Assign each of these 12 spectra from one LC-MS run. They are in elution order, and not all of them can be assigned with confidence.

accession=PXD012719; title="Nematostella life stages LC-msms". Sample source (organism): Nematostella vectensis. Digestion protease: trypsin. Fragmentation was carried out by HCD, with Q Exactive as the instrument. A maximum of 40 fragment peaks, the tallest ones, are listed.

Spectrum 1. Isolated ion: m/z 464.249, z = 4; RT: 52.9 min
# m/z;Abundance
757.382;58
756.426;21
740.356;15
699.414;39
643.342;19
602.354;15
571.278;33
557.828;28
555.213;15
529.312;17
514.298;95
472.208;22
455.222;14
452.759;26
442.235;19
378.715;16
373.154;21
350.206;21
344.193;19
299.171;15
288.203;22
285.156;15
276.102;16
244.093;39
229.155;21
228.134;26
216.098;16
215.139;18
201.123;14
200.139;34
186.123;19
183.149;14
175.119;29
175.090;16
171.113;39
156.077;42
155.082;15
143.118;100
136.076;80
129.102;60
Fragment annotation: {"y1-H2O": 129.102, "imm Y": 136.076, "y3-NH3(2+)": 200.139, "y14(4+)": 442.235, "y7(2+)": 452.759, "y9(2+)": 557.828}
Peptide matches: {"SC[Carbamidomethyl]QSIYPLHDVHIRK as its M+1 isotope": "speculative, 35%"}
Observed mass: 1852.967 Da (M+1 peak)

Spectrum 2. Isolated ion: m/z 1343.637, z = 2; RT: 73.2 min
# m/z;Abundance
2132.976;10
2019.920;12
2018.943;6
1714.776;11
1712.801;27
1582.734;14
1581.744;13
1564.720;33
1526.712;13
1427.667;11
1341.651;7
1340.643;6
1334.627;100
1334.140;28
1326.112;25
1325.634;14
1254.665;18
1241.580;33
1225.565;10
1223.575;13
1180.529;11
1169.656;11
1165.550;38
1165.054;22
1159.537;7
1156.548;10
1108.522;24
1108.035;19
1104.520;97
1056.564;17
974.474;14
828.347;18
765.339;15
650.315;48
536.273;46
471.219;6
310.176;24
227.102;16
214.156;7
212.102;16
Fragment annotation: {"internal NP": 212.102, "a2": 214.156, "internal PE": 227.102, "y2": 310.176, "b4": 471.219, "y4": 536.273, "y5": 650.315, "y6": 765.339, "b7-NH3": 828.347, "y9": 1104.520, "y18(2+)": 1108.035, "y19-NH3(2+)": 1156.548, "b10": 1159.537, "y19(2+)": 1165.054, "y19(2+) iso1": 1165.550, "y10-H2O": 1223.575, "y10": 1241.580, "parent-H2O(2+)": 1334.140, "parent-NH3(2+)": 1334.627, "y11": 1340.643, "y11 iso1": 1341.651, "b12-NH3": 1427.667, "y12": 1526.712, "b13-NH3": 1564.720, "b13": 1581.744, "b13 iso1": 1582.734, "y14": 1712.801, "b17-NH3": 2018.943, "b18-NH3": 2132.976}
Peptide matches: {"QIDNPNYKGEWVHPEIDNPEYK as its M+1 isotope": "firm, 99%"}
Modifications: none | Protein match: Calreticulin (NEMVEDRAFT_v1g61368, A7RK57) | Observed mass: 2685.259 Da (M+1 peak) | Residues whose order the peaks leave open: Q1-D3, P5-K8, G9-E10, P14-I16, P19-E20, Y21-K22

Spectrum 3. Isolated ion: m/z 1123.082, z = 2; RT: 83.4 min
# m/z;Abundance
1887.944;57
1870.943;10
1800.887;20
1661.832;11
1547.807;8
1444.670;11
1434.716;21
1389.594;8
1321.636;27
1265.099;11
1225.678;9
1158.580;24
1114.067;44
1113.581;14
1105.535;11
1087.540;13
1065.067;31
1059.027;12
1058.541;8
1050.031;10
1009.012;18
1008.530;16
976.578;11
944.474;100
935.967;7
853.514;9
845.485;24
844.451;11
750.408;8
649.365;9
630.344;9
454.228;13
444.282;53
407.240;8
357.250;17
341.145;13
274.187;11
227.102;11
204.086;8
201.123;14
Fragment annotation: {"a2": 201.123, "internal PE": 227.102, "internal PEN": 341.145, "y3": 357.250, "y4": 444.282, "internal PENL": 454.228, "y7": 844.451, "y16-NH3(2+)": 935.967, "b16(2+)": 944.474, "y17(2+)": 1008.530, "y18(2+)": 1065.067, "y9": 1087.540, "parent-H2O(2+)": 1113.581, "parent-NH3(2+)": 1114.067, "y10": 1158.580, "y11": 1321.636, "y12": 1434.716, "y13": 1547.807, "y14": 1661.832, "b15": 1800.887, "y16-NH3": 1870.943, "b16": 1887.944}
Peptide matches: {"DLKPENLLYANEREDSPLK as its M+1 isotope": "firm, 99%"}
Modifications: none | Protein match: Calcium/calmodulin-dependent protein kinase type IV (NEMVEDRAFT_v1g184645, A7S1X1) | Observed mass: 2244.149 Da (M+1 peak) | Residues whose order the peaks leave open: K3-E5, N11-E12, R13-D15, P17-K19

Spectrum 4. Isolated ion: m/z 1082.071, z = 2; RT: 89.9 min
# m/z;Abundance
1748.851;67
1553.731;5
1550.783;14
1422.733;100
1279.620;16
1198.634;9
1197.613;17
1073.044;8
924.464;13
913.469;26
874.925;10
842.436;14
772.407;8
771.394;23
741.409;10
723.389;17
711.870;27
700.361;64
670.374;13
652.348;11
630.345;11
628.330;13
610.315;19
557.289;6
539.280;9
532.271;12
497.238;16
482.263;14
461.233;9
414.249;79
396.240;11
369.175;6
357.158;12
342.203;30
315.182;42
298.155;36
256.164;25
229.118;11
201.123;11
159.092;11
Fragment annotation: {"a2": 201.123, "b2": 229.118, "b3": 342.203, "y5": 461.233, "y6": 532.271, "b7": 670.374, "y8": 700.361, "y18(2+)": 711.870, "b8": 741.409, "y9": 771.394, "y10": 842.436, "y11": 913.469, "y15": 1197.613, "y18": 1422.733, "y20": 1550.783}
Peptide matches: {"DLILSAGAPGAGGAVAAAPAAGGEAK": "good, 90%"}
Modifications: none | Protein match: Large ribosomal subunit protein P1 (NEMVEDRAFT_v1g186829, A7S837) | Observed mass: 2162.127 Da | Peptide ends: one end was not made by the enzyme | Residues whose order the peaks leave open: D1-L2, L4-A6, P9-A11, G12-V15, P19-A20, G22-K26

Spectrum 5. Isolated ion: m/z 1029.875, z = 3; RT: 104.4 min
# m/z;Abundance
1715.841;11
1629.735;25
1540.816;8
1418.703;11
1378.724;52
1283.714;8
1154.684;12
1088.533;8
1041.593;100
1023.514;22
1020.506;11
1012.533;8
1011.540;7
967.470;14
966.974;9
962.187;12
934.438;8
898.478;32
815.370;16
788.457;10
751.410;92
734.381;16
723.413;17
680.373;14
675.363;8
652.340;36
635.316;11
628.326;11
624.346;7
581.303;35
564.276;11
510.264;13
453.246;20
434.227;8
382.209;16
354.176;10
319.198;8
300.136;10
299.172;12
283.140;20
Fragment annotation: {"y3": 319.198, "y4": 434.227, "y7": 675.363, "y8": 788.457, "b8": 934.438, "y27(3+)": 962.187, "b17(2+)": 966.974, "b17(2+) iso1": 967.470, "b18(2+)": 1023.514, "y11": 1041.593, "y12": 1154.684, "y13": 1283.714, "y26(2+)": 1378.724, "b13": 1418.703, "y15": 1540.816}
Peptide matches: {"AMKPEYVDAAQTLKEQEIPGVLAAVDATK as its M+1 isotope": "good, 90%"}
Modifications: none | Protein match: Thioredoxin domain-containing protein (NEMVEDRAFT_v1g104241, A7S4E6) | Observed mass: 3086.603 Da (M+1 peak) | Residues whose order the peaks leave open: A1-M2, P4-D8, A9-L13, E15-Q16, P19-V21, A23-V25, A27-K29

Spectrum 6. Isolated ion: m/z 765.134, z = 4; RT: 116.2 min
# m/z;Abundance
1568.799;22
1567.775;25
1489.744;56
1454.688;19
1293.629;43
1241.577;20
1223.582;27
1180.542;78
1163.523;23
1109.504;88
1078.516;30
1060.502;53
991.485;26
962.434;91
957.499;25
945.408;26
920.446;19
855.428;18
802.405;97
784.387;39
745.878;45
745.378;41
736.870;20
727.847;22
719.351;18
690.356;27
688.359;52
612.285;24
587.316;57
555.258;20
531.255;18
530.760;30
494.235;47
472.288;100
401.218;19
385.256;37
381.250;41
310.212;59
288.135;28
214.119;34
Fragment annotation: {"internal VN": 214.119, "internal IPV": 310.212, "internal PVIA": 381.250, "y3": 385.256, "y4": 472.288, "b4": 494.235, "b10-H2O(2+)": 530.760, "y9(2+)": 555.258, "y5": 587.316, "b11-H2O(2+)": 612.285, "y6": 688.359, "b6": 690.356, "b13(2+)": 727.847, "y13-NH3(2+)": 736.870, "y13(2+)": 745.378, "y13(2+) iso1": 745.878, "b14(2+)": 784.387, "y7": 802.405, "b8": 920.446, "y8-NH3": 945.408, "y8": 962.434, "b9": 991.485, "b10-H2O": 1060.502, "b10": 1078.516, "y9": 1109.504, "y10-NH3": 1163.523, "y10": 1180.542, "b11": 1241.577, "y11": 1293.629, "b13": 1454.688, "y13": 1489.744, "b14": 1567.775}
Peptide matches: {"IDHQPVTEASYVNIPVIAFC[Carbamidomethyl]NTDSPLR as its M+1 isotope": "firm, 99%"}
Modifications: carbamidomethylation on C20 | Protein match: Small ribosomal subunit protein uS2 (v1g198553, A7RKS5) | Observed mass: 3056.507 Da (M+1 peak) | Residues whose order the peaks leave open: I1-Q4, P5-V6, T7-E8, V12-N13, P15-V16, P25-R27

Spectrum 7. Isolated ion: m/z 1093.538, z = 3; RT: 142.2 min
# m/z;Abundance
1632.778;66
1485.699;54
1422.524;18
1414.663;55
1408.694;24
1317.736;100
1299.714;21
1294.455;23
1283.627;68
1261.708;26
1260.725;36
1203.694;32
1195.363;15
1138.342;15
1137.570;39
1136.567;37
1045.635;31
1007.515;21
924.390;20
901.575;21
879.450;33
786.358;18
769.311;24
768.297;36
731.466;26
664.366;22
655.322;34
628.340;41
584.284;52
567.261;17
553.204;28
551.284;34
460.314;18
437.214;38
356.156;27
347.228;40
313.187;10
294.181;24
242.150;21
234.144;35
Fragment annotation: {"y2": 234.144, "internal ALG": 242.150, "internal IQA": 313.187, "y3": 347.228, "y4": 460.314, "y7": 731.466, "y9": 901.575, "y11": 1045.635, "b9": 1138.342, "b10": 1195.363, "y13": 1203.694, "y14": 1260.725, "b11": 1294.455, "y15-H2O": 1299.714, "y15": 1317.736, "y28-H2O(2+)": 1408.694, "b12": 1422.524}
Peptide matches: {"EAENC[Carbamidomethyl]DC[Carbamidomethyl]MQGVQLIQALGGGTGSGLGTLILSK as its M+1 isotope": "good, 90%"}
Modifications: carbamidomethylation on C5 and carbamidomethylation on C7 | Protein match: Tubulin beta chain (NEMVEDRAFT_v1g196813, A7RGG3) | Observed mass: 3277.592 Da (M+1 peak) | Residues whose order the peaks leave open: E1-Q9, L13-L17, G20-T21, G22-S23, G24-L25, G26-L28, S31-K32

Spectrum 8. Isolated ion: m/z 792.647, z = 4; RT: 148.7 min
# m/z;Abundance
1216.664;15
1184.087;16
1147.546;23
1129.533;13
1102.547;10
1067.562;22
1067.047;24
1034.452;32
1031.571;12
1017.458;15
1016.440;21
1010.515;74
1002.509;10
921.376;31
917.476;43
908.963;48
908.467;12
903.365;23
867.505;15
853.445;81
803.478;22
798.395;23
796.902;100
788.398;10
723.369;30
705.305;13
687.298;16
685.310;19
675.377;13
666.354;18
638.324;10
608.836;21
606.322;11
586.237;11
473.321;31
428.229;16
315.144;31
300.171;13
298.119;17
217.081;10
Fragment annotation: {"internal SE": 217.081, "internal IW": 300.171, "internal WQ": 315.144, "internal IWQ": 428.229, "y4": 473.321, "y11(2+)": 608.836, "y12(2+)": 666.354, "y6": 675.377, "b6-H2O": 687.298, "b6": 705.305, "y13(2+)": 723.369, "y14-NH3(2+)": 788.398, "y14(2+)": 796.902, "y7": 803.478, "y15(2+)": 853.445, "b8-H2O": 903.365, "y16-H2O(2+)": 908.467, "y16-NH3(2+)": 908.963, "y16(2+)": 917.476, "b8": 921.376, "y17(2+)": 1010.515, "b9-H2O": 1016.440, "y9": 1031.571, "b9": 1034.452, "y18(2+)": 1067.047, "b10-H2O": 1129.533, "b10": 1147.546, "y11": 1216.664}
Peptide matches: {"C[Carbamidomethyl]GTTWVSEIIWQIFNDGQIDKSDIGKR as its M+1 isotope": "firm, 99%"}
Modifications: carbamidomethylation on C1 | Protein match: Sulfotransferase domain-containing protein (NEMVEDRAFT_v1g106239, A7S681) | Observed mass: 3166.559 Da (M+1 peak) | Residues whose order the peaks leave open: C1-V6, S7-E8, G17-Q18, I19-D20, S22-D23, I24-R27

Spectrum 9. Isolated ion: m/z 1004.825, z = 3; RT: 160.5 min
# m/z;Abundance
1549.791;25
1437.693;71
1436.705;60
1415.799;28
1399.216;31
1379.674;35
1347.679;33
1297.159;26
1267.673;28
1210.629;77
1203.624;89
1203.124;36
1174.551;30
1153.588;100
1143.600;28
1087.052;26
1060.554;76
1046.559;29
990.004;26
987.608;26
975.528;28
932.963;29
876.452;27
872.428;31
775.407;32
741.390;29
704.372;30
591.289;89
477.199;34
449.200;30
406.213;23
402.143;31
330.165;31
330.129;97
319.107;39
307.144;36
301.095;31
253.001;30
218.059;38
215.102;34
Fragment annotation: {"b2": 218.059, "b3-H2O": 301.095, "b3": 319.107, "internal SEI": 330.165, "b4-H2O": 402.143, "y20(2+)": 1153.588, "y21(2+)": 1203.124, "y21(2+) iso1": 1203.624, "y13": 1436.705, "y14": 1549.791}
Peptide matches: {"C[Carbamidomethyl]GTTWVSEIIWQIFNDGQIDKSDIGK as its M+2 isotope": "good, 90%"}
Modifications: carbamidomethylation on C1 | Protein match: Sulfotransferase domain-containing protein (NEMVEDRAFT_v1g106239, A7S681) | Observed mass: 3011.453 Da (M+2 peak) | Residues whose order the peaks leave open: C1-G2, T4-W5, S7-Q12, F14-K26

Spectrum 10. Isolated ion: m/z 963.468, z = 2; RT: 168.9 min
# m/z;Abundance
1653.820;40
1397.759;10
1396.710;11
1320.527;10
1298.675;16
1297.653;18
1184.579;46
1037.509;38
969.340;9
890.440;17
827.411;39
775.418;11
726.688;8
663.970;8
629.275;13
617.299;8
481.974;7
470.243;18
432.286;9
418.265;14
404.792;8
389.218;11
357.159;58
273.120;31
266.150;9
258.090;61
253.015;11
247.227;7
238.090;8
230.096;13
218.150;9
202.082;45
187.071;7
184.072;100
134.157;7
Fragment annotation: {"b2-H2O": 184.072, "b2": 202.082, "y2": 218.150, "internal PC[Carbamidomethyl]-CO": 230.096, "internal PC[Carbamidomethyl]": 258.090, "b3": 273.120, "internal PC[Carbamidomethyl]V": 357.159, "y4": 418.265, "internal PC[Carbamidomethyl]VL": 470.243, "b6": 629.275, "y7": 775.418, "y14(2+)": 827.411, "y8": 890.440, "y9": 1037.509, "y10": 1184.579, "y11": 1297.653, "y12": 1396.710, "y14": 1653.820}
Peptide matches: {"[Carbamyl]-SAAPC[Carbamidomethyl]VLFFDELDSIAK": "good, 85%"}
Modifications: carbamylation on the N-terminus and carbamidomethylation on C5 | Protein match: vesicle-fusing ATPase (NEMVEDRAFT_v1g190325, A7SJ61) | Observed mass: 1924.921 Da | Residues whose order the peaks leave open: S1-A2, P4-C5, E11-D13, S14-I15, A16-K17

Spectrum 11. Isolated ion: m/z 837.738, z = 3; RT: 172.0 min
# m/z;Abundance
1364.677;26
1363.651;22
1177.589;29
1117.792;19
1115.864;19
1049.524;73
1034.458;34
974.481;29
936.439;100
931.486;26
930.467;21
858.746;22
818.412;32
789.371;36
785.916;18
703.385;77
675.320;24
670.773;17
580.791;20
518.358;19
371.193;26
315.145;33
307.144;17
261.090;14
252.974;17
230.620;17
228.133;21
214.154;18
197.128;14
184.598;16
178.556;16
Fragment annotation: {"y7": 789.371, "y8": 936.439, "b9": 1034.458, "y9": 1049.524, "y10": 1177.589, "y11": 1363.651}
Peptide matches: {"C[Carbamidomethyl]GTTWVSEIIWQIFNDGQIDK as its M+1 isotope": "good, 90%"}
Modifications: carbamidomethylation on C1 | Protein match: Sulfotransferase domain-containing protein (NEMVEDRAFT_v1g106239, A7S681) | Observed mass: 2510.192 Da (M+1 peak) | Residues whose order the peaks leave open: C1-I9, N15-K21

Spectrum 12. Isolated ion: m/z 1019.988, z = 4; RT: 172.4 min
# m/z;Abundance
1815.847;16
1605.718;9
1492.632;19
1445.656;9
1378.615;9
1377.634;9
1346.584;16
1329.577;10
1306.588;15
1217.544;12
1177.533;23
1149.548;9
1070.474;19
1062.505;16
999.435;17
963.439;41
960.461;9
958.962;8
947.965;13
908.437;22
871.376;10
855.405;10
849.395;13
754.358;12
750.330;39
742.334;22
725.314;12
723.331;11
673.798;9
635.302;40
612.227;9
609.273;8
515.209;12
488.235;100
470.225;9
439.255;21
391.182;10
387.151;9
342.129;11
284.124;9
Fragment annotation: {"internal PDE": 342.129, "b4": 387.151, "y3": 391.182, "internal PLLD": 439.255, "y4-H2O": 470.225, "y4": 488.235, "b5": 515.209, "b6-NH3": 612.227, "y5": 635.302, "b7-NH3": 725.314, "b7": 742.334, "y6": 750.330, "y7": 849.395, "b8": 871.376, "y16(2+)": 908.437, "y17(2+)": 958.962, "y8": 963.439, "b9": 999.435, "y9": 1062.505, "b10": 1070.474, "y10": 1177.533, "b11": 1217.544, "y11": 1306.588, "b12": 1346.584, "b13": 1445.656, "y13": 1492.632, "y14": 1605.718, "y16": 1815.847}
Peptide matches: {"ADAEQNLEQAFEVAETQLGITPLLDAEDVNVDFPDEK as its M+3 isotope": "fair, 65%", "ADAEQNLEQAFEVAETQ[Deamidated]LGITPLLDAEDVNVDFPDEK as its M+2 isotope": "speculative, 35%"}
Either deamidation, or the instrument picked a heavier isotope.
Protein match: Spectrin beta chain (NEMVEDRAFT_v1g165235, A7S1C0) | Observed mass: 4075.923 Da (M+3 peak)